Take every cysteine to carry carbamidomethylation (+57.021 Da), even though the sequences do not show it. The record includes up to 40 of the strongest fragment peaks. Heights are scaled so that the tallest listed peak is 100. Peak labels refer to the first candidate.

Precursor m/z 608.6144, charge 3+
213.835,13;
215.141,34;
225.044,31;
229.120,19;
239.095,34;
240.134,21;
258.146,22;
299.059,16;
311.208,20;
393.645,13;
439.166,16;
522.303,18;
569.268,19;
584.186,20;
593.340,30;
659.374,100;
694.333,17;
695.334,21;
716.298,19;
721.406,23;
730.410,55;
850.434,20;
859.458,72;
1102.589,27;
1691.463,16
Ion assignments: y3 (522.30); y4 (593.34); y5 (721.41); y6 (850.43); b5 (569.27); b6 (716.30)
Candidate: RPAEDM(+15.99)EEEQAFK(+72.02)R
Reliability: low, 40%

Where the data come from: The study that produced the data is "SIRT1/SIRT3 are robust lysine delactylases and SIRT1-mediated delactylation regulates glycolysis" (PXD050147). This one is from Homo sapiens. Experimental condition: strain: HepG2; material: cells; health: hepatoblastoma; genotype: wild type; extract: lysine lactylation peptide enrichment (pan anti-Kla). Proteolysis was carried out with trypsin. Instrument used: Q Exactive HF. Fragmentation used: HCD.